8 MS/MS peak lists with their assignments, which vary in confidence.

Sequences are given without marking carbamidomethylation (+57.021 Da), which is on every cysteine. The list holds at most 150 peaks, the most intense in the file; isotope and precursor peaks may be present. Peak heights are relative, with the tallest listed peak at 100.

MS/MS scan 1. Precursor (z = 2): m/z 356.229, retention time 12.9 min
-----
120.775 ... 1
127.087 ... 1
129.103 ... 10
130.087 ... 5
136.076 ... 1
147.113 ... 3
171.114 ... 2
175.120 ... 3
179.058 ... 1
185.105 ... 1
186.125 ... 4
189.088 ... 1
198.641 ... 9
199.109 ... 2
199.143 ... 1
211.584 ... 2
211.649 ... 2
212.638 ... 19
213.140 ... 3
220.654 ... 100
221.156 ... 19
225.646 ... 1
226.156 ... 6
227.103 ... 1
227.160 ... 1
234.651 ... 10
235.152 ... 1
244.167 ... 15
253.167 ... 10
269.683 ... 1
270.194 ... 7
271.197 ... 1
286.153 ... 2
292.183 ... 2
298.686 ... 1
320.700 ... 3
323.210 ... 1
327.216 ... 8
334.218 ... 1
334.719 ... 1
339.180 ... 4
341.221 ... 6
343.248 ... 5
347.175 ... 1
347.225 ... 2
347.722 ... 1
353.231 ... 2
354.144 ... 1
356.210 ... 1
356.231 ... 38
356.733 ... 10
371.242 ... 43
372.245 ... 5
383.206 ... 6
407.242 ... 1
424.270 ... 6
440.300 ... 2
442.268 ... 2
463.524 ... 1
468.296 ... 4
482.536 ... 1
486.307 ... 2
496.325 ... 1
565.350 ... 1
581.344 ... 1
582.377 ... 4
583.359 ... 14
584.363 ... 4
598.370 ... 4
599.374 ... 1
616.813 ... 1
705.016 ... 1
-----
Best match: no confident match

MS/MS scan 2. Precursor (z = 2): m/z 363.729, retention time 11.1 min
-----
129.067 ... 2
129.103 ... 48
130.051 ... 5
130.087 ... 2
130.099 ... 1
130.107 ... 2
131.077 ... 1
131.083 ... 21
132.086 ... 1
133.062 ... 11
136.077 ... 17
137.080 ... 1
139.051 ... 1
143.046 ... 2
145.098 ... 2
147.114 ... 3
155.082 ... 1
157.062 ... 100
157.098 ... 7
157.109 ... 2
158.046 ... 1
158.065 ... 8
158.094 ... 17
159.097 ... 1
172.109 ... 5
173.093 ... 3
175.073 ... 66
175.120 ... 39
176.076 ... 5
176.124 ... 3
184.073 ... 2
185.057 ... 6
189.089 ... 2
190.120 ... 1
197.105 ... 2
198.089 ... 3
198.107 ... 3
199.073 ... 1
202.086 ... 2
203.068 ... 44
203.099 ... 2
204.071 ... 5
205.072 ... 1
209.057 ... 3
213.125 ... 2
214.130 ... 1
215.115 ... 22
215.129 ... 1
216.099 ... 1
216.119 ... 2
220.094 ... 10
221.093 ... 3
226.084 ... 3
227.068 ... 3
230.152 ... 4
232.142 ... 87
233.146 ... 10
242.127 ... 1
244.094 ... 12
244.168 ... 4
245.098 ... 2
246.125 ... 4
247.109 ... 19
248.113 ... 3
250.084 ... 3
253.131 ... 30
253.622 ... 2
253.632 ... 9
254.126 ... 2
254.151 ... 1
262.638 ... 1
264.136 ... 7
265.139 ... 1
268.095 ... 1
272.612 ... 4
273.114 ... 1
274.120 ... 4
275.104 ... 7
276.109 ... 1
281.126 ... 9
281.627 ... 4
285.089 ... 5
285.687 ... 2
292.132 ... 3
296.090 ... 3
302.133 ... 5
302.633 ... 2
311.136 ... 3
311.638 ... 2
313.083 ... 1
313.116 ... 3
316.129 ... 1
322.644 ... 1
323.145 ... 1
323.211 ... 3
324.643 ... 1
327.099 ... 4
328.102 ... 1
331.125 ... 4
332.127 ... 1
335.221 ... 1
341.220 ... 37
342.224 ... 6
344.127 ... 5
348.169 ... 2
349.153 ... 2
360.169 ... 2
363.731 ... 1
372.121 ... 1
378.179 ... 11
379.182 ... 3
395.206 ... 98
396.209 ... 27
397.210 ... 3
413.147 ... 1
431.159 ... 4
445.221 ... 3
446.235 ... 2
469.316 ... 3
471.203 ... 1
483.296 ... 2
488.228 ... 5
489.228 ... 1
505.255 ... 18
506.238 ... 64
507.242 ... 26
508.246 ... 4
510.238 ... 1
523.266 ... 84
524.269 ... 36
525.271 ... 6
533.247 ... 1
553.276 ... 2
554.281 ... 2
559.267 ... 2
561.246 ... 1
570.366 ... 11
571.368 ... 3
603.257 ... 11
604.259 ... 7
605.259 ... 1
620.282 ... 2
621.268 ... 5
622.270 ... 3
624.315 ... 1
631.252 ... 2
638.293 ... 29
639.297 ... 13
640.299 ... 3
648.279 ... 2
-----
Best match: GVTKPPK (prob. 60%); else anything else (prob. 40%)
Ions assigned: 147.114: y1, 244.168: y2, 341.220: y3, 469.316: y4, 570.366: y5, 285.687: y5 2+, 335.221: y6 2+, 157.098: b2, 483.296: b5, 130.087: y1-NH3, 323.211: y3-H2O, 129.103: a2, 230.152: a3, 363.731: precursor 2+, 342.224: y3 M+1, 571.368: y5 M+1

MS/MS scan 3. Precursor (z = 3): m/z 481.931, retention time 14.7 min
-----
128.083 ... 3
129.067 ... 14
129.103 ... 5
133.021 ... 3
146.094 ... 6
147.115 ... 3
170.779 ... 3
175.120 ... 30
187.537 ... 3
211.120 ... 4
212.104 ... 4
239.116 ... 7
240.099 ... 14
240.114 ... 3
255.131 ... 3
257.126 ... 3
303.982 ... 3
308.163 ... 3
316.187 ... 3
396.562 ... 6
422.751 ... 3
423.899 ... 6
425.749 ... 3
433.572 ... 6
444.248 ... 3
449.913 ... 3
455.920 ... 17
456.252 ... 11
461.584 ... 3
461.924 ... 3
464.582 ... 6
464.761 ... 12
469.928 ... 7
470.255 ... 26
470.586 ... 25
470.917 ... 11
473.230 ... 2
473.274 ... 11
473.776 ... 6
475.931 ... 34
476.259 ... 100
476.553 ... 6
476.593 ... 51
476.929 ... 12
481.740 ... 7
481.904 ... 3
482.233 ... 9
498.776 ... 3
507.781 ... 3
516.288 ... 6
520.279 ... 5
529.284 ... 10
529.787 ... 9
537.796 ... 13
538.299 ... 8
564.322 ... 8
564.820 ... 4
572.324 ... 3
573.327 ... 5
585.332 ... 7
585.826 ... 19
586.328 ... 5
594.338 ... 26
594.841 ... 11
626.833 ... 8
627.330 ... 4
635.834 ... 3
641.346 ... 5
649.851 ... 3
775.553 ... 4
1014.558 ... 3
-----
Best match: QQLETARNATRR (prob. 90%)
Theoretical neutral mass: 1442.7702 Da
Bond coverage: 5 of 11
Ions assigned: 175.120: y1, 422.751: y7 2+, 473.274: y8 2+, 537.796: y9 2+, 594.338: y10 2+, 396.562: y10 3+, 257.126: b2, 464.761: y8-NH3 2+, 529.284: y9-NH3 2+, 585.332: y10-H2O 2+, 585.826: y10-NH3 2+, 649.851: y11-NH3 2+, 239.116: b2-H2O, 240.099: b2-NH3, 626.833: b11-NH3 2+, 475.931: precursor-H2O 3+, 476.259: precursor-NH3 3+, 473.776: y8 2+ M+1, 476.593: precursor-NH3 3+ M+1, 476.929: precursor-NH3 3+ M+2, 529.787: y9-NH3 2+ M+1, 538.299: y9 2+ M+1, 586.328: y10-NH3 2+ M+1, 594.841: y10 2+ M+1, 627.330: b11-NH3 2+ M+1

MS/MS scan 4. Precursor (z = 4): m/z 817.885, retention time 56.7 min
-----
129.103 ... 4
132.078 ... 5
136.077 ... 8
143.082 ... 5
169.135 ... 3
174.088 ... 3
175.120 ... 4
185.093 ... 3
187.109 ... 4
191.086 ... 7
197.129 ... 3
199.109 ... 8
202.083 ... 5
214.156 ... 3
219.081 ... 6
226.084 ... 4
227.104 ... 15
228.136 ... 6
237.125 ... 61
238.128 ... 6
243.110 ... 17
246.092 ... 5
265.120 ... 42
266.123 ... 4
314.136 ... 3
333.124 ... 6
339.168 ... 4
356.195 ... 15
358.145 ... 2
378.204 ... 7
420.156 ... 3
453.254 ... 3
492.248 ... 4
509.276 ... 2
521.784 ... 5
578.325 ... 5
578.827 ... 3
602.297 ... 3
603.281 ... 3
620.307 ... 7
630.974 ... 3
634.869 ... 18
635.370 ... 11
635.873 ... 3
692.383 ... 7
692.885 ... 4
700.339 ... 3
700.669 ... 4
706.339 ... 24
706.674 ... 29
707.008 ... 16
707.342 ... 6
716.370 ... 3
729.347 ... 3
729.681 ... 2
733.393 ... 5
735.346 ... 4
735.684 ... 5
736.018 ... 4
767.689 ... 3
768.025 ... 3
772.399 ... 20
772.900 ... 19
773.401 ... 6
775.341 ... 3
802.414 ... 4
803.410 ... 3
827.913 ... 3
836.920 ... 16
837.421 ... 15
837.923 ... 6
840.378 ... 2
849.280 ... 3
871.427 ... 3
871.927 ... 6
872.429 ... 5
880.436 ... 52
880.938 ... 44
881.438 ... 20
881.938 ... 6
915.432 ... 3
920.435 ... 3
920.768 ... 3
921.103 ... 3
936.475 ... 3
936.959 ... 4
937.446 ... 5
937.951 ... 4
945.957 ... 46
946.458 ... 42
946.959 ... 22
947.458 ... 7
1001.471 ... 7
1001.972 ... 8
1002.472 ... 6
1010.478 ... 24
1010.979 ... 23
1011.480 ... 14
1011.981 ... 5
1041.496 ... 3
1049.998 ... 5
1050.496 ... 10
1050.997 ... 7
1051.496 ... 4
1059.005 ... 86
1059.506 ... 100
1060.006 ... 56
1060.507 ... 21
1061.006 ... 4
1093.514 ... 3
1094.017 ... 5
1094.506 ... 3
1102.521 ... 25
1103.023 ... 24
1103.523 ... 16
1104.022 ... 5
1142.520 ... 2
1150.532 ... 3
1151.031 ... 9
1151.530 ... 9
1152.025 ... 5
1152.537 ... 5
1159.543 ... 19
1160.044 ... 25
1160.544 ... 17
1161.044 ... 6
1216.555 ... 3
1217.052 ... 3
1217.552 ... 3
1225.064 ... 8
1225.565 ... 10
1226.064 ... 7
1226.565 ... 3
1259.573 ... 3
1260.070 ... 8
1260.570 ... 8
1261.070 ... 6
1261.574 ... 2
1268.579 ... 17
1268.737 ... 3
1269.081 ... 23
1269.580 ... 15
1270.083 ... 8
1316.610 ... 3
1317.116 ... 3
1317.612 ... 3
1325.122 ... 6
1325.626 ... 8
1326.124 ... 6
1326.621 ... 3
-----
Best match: TYINQLSMNSPEMSECDILHTLRWSSR (prob. 99%)
Theoretical neutral mass: 3267.5111 Da
Bond coverage: 20 of 26
Ions assigned: 175.120: y1, 453.254: y7 2+, 521.784: y8 2+, 578.325: y9 2+, 1268.737: y10, 634.869: y10 2+, 692.383: y11 2+, 772.399: y12 2+, 836.920: y13 2+, 880.436: y14 2+, 945.957: y15 2+, 630.974: y15 3+, 1010.478: y16 2+, 1059.005: y17 2+, 706.339: y17 3+, 1102.521: y18 2+, 735.346: y18 3+, 1159.543: y19 2+, 1225.064: y20 2+, 1268.579: y21 2+, 1325.122: y22 2+, 265.120: b2, 378.204: b3, 492.248: b4, 620.307: b5, 733.393: b6, 827.913: y13-H2O 2+, 871.427: y14-H2O 2+, 871.927: y14-NH3 2+, 936.959: y15-H2O 2+, 937.446: y15-NH3 2+, 1001.471: y16-H2O 2+, 1049.998: y17-H2O 2+, 1050.496: y17-NH3 2+, 1093.514: y18-H2O 2+, 1094.017: y18-NH3 2+, 1150.532: y19-H2O 2+, 1151.031: y19-NH3 2+, 1216.555: y20-NH3 2+, 1259.573: y21-H2O 2+, 1260.070: y21-NH3 2+, 1316.610: y22-NH3 2+, 602.297: b5-H2O, 603.281: b5-NH3, 716.370: b6-NH3, 802.414: b7-H2O, 237.125: a2, 174.088: int. NS-CO, 185.093: int. SP, 191.086: int. SM-CO, 199.109: int. PE-CO, 202.083: int. NS, 219.081: int. SM, 227.104: int. PE, 228.136: int. IN, 243.110: int. NQ, 246.092: int. MN, 314.136: int. SPE, 333.124: int. SMN, 356.195: int. INQ, 358.145: int. PEM, 420.156: int. SMNS, 136.077: imm. Y, 238.128: a2 M+1, 266.123: b2 M+1, 578.827: y9 2+ M+1, 635.370: y10 2+ M+1, 635.873: y10 2+ M+2, 692.885: y11 2+ M+1, 706.674: y17 3+ M+1, 707.008: y17 3+ M+2, 707.342: y17 3+ M+3, 735.684: y18 3+ M+1, 736.018: y18 3+ M+2, 772.900: y12 2+ M+1, 773.401: y12 2+ M+2, 837.421: y13 2+ M+1, 837.923: y13 2+ M+2, 872.429: y14-NH3 2+ M+1, 880.938: y14 2+ M+1, 881.438: y14 2+ M+2, 881.938: y14 2+ M+3, 937.951: y15-NH3 2+ M+1, 946.458: y15 2+ M+1, 946.959: y15 2+ M+2, 947.458: y15 2+ M+3, 1001.972: y16-H2O 2+ M+1, 1002.472: y16-H2O 2+ M+2, 1010.979: y16 2+ M+1, 1011.480: y16 2+ M+2, 1011.981: y16 2+ M+3, 1050.997: y17-NH3 2+ M+1, 1051.496: y17-NH3 2+ M+2, 1059.506: y17 2+ M+1, 1060.006: y17 2+ M+2, 1060.507: y17 2+ M+3, 1103.023: y18 2+ M+1, 1103.523: y18 2+ M+2, 1104.022: y18 2+ M+3, 1151.530: y19-NH3 2+ M+1, 1152.025: y19-NH3 2+ M+2, 1160.044: y19 2+ M+1, 1160.544: y19 2+ M+2, 1161.044: y19 2+ M+3, 1217.052: y20-NH3 2+ M+1, 1217.552: y20-NH3 2+ M+2, 1225.565: y20 2+ M+1, 1226.064: y20 2+ M+2, 1226.565: y20 2+ M+3, 1260.570: y21-NH3 2+ M+1, 1261.070: y21-NH3 2+ M+2, 1261.574: y21-NH3 2+ M+3, 1269.081: y21 2+ M+1, 1269.580: y21 2+ M+2, 1270.083: y21 2+ M+3, 1317.116: y22-NH3 2+ M+1, 1317.612: y22-NH3 2+ M+2, 1325.626: y22 2+ M+1, 1326.124: y22 2+ M+2, 1326.621: y22 2+ M+3

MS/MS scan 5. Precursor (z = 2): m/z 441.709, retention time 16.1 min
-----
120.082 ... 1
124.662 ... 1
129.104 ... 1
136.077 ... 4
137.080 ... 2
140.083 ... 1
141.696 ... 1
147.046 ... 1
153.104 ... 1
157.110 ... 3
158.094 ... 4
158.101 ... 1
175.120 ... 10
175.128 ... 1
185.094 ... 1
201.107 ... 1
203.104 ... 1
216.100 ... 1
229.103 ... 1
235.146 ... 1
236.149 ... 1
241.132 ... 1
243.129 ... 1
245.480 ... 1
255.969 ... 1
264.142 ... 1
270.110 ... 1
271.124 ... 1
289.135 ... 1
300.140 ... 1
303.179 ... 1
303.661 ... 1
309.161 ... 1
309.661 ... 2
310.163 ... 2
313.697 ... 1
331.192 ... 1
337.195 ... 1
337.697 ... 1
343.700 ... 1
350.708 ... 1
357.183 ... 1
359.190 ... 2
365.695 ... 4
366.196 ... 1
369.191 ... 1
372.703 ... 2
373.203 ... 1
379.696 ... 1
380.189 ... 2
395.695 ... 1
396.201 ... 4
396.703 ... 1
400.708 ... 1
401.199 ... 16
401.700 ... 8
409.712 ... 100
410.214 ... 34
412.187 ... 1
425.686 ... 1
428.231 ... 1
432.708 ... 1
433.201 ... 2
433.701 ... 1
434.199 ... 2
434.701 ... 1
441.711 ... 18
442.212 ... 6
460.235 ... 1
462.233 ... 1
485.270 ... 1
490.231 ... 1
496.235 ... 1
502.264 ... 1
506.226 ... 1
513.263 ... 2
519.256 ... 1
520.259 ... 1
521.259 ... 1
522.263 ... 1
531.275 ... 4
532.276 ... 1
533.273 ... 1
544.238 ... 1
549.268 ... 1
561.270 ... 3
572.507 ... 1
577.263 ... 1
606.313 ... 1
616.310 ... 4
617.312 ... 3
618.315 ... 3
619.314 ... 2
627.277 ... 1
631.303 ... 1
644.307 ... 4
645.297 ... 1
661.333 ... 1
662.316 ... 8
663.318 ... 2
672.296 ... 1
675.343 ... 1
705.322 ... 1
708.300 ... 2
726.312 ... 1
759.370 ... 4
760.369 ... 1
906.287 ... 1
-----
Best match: RMAMAM[Oxidation]R (prob. 85%); else anything else (prob. 15%)
Theoretical neutral mass: 881.4034 Da
Bond coverage: 5 of 6
Ions assigned: 175.120: y1, 726.312: y6, 359.190: b3, 490.231: b4, 561.270: b5, 708.300: b6, 157.110: y1-H2O, 158.094: y1-NH3, 460.235: y4-CH4SO, 506.226: y4-H2O, 531.275: y5-CH4SO, 662.316: y6-CH4SO, 271.124: b2-NH3, 544.238: b5-NH3, 644.307: b6-CH4SO, 331.192: a3, 462.233: a4, 533.273: a5, 409.712: precursor-CH4SO 2+, 432.708: precursor-H2O 2+, 433.201: precursor-NH3 2+, 441.711: precursor 2+, 410.214: precursor-CH4SO 2+ M+1, 433.701: precursor-NH3 2+ M+1, 442.212: precursor 2+ M+1, 532.276: y5-CH4SO M+1, 663.318: y6-CH4SO M+1

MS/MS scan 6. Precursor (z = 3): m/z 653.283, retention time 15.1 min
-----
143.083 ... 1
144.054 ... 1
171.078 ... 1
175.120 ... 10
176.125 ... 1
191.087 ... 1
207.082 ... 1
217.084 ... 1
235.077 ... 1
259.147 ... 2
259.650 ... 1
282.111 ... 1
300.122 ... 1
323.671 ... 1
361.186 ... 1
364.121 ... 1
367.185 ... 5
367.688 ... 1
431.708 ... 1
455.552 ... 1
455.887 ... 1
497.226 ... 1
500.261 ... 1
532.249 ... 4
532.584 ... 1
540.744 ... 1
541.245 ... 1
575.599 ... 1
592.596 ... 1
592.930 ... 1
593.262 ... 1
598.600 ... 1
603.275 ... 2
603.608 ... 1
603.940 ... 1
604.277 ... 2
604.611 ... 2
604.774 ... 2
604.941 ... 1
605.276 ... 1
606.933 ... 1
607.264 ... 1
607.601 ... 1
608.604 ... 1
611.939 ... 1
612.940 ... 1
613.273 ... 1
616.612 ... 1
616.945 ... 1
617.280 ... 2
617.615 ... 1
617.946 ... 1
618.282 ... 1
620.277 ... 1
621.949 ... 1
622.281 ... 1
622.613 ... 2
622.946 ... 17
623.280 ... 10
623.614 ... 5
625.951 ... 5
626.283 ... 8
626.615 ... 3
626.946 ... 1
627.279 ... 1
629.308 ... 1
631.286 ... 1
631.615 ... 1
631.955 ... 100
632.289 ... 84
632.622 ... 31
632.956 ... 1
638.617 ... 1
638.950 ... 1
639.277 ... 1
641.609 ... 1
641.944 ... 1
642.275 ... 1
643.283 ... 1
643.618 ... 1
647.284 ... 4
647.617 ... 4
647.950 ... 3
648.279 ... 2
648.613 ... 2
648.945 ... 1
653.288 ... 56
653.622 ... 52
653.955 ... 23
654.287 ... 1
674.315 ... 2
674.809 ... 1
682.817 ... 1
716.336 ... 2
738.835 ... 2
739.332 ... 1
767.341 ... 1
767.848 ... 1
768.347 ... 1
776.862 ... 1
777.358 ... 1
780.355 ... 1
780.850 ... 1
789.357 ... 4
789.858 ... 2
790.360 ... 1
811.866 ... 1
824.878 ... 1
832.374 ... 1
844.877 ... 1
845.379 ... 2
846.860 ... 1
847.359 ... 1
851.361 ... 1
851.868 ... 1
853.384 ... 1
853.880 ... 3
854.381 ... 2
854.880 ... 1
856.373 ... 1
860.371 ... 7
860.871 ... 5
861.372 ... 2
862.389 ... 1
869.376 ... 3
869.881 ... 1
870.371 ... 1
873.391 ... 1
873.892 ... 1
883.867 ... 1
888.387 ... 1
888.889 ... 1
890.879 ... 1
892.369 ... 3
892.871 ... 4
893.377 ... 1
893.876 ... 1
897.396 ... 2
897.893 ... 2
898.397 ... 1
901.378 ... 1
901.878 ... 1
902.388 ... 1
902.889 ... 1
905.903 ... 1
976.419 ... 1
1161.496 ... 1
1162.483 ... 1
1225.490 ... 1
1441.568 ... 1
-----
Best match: M[Oxidation]SETERQSMESERADR (prob. 90%)
Theoretical neutral mass: 1956.8266 Da
Bond coverage: 12 of 15
Ions assigned: 175.120: y1, 361.186: y3, 259.147: y4 2+, 323.671: y5 2+, 367.185: y6 2+, 431.708: y7 2+, 497.226: y8 2+, 540.744: y9 2+, 604.774: y10 2+, 532.249: y13 3+, 862.389: y14 2+, 905.903: y15 2+, 604.277: y15 3+, 235.077: b2, 364.121: b3, 1225.490: b10, 1441.568: b12, 892.369: b15 2+, 500.261: y4-NH3, 629.308: y5-NH3, 716.336: y6-NH3, 845.379: y7-NH3, 976.419: y8-NH3, 674.315: y11-NH3 2+, 738.835: y12-NH3 2+, 789.357: y13-NH3 2+, 853.384: y14-H2O 2+, 853.880: y14-NH3 2+, 897.396: y15-NH3 2+, 171.078: b2-CH4SO, 300.122: b3-CH4SO, 1161.496: b10-CH4SO, 207.082: a2, 631.955: precursor-CH4SO 3+, 647.284: precursor-H2O 3+, 653.288: precursor 3+, 176.125: y1 M+1, 259.650: y4 2+ M+1, 367.688: y6 2+ M+1, 532.584: y13 3+ M+1, 541.245: y9 2+ M+1, 604.611: y15 3+ M+1, 604.941: y15 3+ M+2, 605.276: y15 3+ M+3, 632.289: precursor-CH4SO 3+ M+1, 632.622: precursor-CH4SO 3+ M+2, 632.956: precursor-CH4SO 3+ M+3, 647.617: precursor-H2O 3+ M+1, 647.950: precursor-H2O 3+ M+2, 648.279: precursor-H2O 3+ M+3, 653.622: precursor 3+ M+1, 653.955: precursor 3+ M+2, 654.287: precursor 3+ M+3, 739.332: y12-NH3 2+ M+1, 789.858: y13-NH3 2+ M+1, 790.360: y13-NH3 2+ M+2, 854.381: y14-NH3 2+ M+1, 854.880: y14-NH3 2+ M+2, 892.871: b15 2+ M+1, 893.377: b15 2+ M+2, 893.876: b15 2+ M+3, 897.893: y15-NH3 2+ M+1, 898.397: y15-NH3 2+ M+2

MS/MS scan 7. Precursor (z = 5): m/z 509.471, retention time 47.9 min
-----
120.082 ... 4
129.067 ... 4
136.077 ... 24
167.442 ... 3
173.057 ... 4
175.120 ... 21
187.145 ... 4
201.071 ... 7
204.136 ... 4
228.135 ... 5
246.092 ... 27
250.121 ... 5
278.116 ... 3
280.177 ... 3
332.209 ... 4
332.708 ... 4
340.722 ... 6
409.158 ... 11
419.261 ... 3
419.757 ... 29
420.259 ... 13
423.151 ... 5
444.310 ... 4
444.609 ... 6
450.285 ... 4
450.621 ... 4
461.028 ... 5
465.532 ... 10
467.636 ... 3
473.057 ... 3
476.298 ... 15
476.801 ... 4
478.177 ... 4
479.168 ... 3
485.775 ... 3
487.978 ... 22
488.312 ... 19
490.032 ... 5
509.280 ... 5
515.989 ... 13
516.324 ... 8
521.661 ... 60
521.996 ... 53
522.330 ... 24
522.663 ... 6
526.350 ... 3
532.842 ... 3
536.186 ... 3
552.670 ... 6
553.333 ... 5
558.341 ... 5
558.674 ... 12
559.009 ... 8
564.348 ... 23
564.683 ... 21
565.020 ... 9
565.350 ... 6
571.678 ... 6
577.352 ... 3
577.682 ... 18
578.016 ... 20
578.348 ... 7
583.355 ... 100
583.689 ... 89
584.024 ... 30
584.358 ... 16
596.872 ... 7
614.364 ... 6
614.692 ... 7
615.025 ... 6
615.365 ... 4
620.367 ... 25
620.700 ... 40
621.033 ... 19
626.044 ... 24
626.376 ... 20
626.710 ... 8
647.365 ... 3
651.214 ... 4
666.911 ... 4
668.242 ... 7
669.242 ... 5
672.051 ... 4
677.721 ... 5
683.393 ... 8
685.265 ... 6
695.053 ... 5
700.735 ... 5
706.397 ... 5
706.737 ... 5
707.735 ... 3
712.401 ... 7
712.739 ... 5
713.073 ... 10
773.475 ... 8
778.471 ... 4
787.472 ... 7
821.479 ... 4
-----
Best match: MNYSGDQGQTIRQLISAHVLRR (prob. 99%)
Theoretical neutral mass: 2542.3187 Da
Bond coverage: 16 of 21
Ions assigned: 175.120: y1, 444.310: y3, 340.722: y5 2+, 419.757: y7 2+, 476.298: y8 2+, 532.842: y9 2+, 596.872: y10 2+, 450.285: y11 3+, 487.978: y12 3+, 521.661: y13 3+, 564.348: y14 3+, 583.355: y15 3+, 626.044: y16 3+, 683.393: y18 3+, 712.401: y19 3+, 246.092: b2, 409.158: b3, 668.242: b6, 526.350: y4-NH3, 332.209: y5-NH3 2+, 821.479: y7-NH3, 773.475: y13-NH3 2+, 478.177: b4-H2O, 479.168: b4-NH3, 536.186: b5-NH3, 651.214: b6-NH3, 173.057: int. GD, 250.121: int. NY-CO, 278.116: int. NY, 423.151: int. YSGD, 136.077: imm. Y, 420.259: y7 2+ M+1, 450.621: y11 3+ M+1, 476.801: y8 2+ M+1, 488.312: y12 3+ M+1, 521.996: y13 3+ M+1, 522.330: y13 3+ M+2, 522.663: y13 3+ M+3, 564.683: y14 3+ M+1, 565.020: y14 3+ M+2, 565.350: y14 3+ M+3, 583.689: y15 3+ M+1, 584.024: y15 3+ M+2, 584.358: y15 3+ M+3, 626.376: y16 3+ M+1, 626.710: y16 3+ M+2, 669.242: b6 M+1, 712.739: y19 3+ M+1, 713.073: y19 3+ M+2

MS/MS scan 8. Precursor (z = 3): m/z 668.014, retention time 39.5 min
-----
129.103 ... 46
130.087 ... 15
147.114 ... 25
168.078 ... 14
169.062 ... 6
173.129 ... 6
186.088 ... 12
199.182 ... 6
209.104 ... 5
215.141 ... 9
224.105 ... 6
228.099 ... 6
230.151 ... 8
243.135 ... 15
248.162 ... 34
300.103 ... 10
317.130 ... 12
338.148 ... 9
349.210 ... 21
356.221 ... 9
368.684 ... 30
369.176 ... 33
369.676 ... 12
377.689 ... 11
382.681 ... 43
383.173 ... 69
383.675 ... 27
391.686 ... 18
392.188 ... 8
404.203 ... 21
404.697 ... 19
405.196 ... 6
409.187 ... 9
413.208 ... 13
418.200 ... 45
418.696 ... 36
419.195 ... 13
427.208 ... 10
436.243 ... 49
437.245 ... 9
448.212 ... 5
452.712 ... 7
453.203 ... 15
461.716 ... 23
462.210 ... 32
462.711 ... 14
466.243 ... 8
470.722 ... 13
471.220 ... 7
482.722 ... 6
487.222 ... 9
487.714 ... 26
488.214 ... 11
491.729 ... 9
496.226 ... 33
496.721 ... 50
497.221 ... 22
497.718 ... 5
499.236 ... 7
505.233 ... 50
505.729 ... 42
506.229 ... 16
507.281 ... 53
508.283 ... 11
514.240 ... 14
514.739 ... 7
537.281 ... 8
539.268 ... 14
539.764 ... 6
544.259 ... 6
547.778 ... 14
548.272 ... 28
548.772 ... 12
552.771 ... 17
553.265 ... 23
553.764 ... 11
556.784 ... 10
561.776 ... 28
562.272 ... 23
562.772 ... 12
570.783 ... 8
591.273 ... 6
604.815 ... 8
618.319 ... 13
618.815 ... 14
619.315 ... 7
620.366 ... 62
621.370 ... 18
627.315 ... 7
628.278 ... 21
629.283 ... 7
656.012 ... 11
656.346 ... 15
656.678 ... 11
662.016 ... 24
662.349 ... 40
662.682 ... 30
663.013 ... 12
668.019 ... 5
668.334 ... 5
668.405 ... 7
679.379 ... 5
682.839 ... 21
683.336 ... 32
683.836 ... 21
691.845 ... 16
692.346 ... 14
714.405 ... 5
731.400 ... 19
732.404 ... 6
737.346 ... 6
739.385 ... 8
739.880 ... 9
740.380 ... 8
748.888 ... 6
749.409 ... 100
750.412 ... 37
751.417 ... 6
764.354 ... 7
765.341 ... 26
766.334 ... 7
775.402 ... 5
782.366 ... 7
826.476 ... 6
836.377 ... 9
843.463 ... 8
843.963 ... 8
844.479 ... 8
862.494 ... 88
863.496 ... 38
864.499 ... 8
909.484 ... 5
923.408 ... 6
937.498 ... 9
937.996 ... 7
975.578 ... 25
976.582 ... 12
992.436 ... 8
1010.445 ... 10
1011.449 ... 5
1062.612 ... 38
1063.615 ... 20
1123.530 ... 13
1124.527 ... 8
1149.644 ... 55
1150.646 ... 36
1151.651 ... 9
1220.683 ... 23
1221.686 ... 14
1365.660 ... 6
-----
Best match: QGMKAEHASSLLELASTTK (prob. 99%)
Theoretical neutral mass: 2001.0201 Da
Bond coverage: 16 of 18
Ions assigned: 147.114: y1, 248.162: y2, 349.210: y3, 436.243: y4, 507.281: y5, 620.366: y6, 749.409: y7, 862.494: y8, 975.578: y9, 1062.612: y10, 1149.644: y11, 1220.683: y12, 679.379: y13 2+, 843.463: y16 2+, 937.498: y18 2+, 186.088: b2, 317.130: b3, 782.366: b7, 391.686: b7 2+, 427.208: b8 2+, 470.722: b9 2+, 514.240: b10 2+, 570.783: b11 2+, 691.845: b13 2+, 129.103: y1-H2O, 130.087: y1-NH3, 230.151: y2-H2O, 731.400: y7-H2O, 844.479: y8-H2O, 168.078: b2-H2O, 169.062: b2-NH3, 300.103: b3-NH3, 499.236: b5-NH3, 628.278: b6-NH3, 764.354: b7-H2O, 765.341: b7-NH3, 382.681: b7-H2O 2+, 383.173: b7-NH3 2+, 836.377: b8-NH3, 418.200: b8-H2O 2+, 418.696: b8-NH3 2+, 923.408: b9-NH3, 461.716: b9-H2O 2+, 462.210: b9-NH3 2+, 1010.445: b10-NH3, 505.233: b10-H2O 2+, 1123.530: b11-NH3, 561.776: b11-H2O 2+, 618.319: b12-H2O 2+, 618.815: b12-NH3 2+, 1365.660: b13-NH3, 682.839: b13-H2O 2+, 683.336: b13-NH3 2+, 739.385: b14-H2O 2+, 739.880: b14-NH3 2+, 662.016: precursor-H2O 3+, 662.349: precursor-NH3 3+, 668.019: precursor 3+, 209.104: int. HA, 215.141: int. LE-CO, 243.135: int. LE, 338.148: int. AEH, 356.221: int. LLE, 409.187: int. AEHA, 466.243: int. KAEH, 383.675: b7-NH3 2+ M+1, 392.188: b7 2+ M+1, 419.195: b8-NH3 2+ M+1, 437.245: y4 M+1, 462.711: b9-NH3 2+ M+1, 471.220: b9 2+ M+1, 508.283: y5 M+1, 514.739: b10 2+ M+1, 562.272: b11-H2O 2+ M+1, 562.772: b11-H2O 2+ M+2, 619.315: b12-NH3 2+ M+1, 621.370: y6 M+1, 629.283: b6-NH3 M+1, 662.682: precursor-NH3 3+ M+1, 663.013: precursor-NH3 3+ M+2, 683.836: b13-NH3 2+ M+1, 692.346: b13 2+ M+1, 732.404: y7-H2O M+1, 740.380: b14-NH3 2+ M+1, 750.412: y7 M+1, 751.417: y7 M+2, 843.963: y16 2+ M+1, 863.496: y8 M+1, 864.499: y8 M+2, 937.996: y18 2+ M+1, 976.582: y9 M+1, 1011.449: b10-NH3 M+1, 1063.615: y10 M+1, 1124.527: b11-NH3 M+1, 1150.646: y11 M+1, 1151.651: y11 M+2, 1221.686: y12 M+1

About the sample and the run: The peptides come from proteins digested with trypsin. Instrument = Orbitrap Exploris 480; fragmentation = HCD.